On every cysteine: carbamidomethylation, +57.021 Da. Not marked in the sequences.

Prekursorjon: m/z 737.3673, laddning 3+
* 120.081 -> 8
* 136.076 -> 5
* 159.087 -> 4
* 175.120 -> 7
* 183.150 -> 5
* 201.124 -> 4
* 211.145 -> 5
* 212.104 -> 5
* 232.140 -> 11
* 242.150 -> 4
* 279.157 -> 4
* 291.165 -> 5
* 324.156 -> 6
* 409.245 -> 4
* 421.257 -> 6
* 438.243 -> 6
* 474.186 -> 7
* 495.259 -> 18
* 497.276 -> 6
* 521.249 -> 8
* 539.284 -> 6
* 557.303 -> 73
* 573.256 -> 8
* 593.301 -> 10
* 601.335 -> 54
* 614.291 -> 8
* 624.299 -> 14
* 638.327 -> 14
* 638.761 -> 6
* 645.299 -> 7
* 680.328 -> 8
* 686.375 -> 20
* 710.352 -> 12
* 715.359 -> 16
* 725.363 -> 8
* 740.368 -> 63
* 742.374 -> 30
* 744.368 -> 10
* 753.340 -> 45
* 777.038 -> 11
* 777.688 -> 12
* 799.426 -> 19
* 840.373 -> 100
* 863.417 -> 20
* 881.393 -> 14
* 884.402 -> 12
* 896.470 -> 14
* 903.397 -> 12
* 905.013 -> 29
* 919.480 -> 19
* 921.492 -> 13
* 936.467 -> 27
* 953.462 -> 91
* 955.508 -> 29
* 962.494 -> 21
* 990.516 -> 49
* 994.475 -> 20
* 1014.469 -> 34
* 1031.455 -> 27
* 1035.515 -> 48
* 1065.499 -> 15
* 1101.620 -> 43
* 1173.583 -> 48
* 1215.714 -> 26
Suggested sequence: TGDAEVSELELLLSEEGFSGK
Probability: 0.99
Molecular formula: C95H152N22O38 | Calculated mass: 2209.0638 Da | Share of listed intensity explained: 26% | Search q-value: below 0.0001 | Precursor neutral mass: 2209.080 Da | Order not shown by the fragments: T1-E5, S7-E10, S19-K21
Ion assignments:
ion	m/z
immonium F	120.081
y3	291.165
y4	438.243
b5	474.186
y5	495.259
b6	573.256
y6	624.299
y7	753.340
y8	840.373
b9-H2O	884.402
y9	953.462
b10	1031.455

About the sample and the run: Organisms in this study: Homo sapiens and Toxoplasma gondii RH. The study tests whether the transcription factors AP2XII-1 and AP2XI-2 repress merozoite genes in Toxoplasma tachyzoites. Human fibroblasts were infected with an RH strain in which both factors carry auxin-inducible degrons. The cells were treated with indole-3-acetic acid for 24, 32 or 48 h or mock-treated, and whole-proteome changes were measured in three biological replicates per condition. The sample: strain: RH AP2XII-1 mAID / AP2XI-2 mAID; material: infected human foreskin fibroblast cells; genotype: AP2XII-1 and AP2XI-2 conditional double knockdown (auxin-inducible degron); treatment: indole-3-acetic acid (AP2 depletion); time: 48 h; medium: DMEM with 10% fetal bovine serum. Enzymatic digestion was performed using trypsin. The mass spectrometer used for acquisition was Q Exactive HF.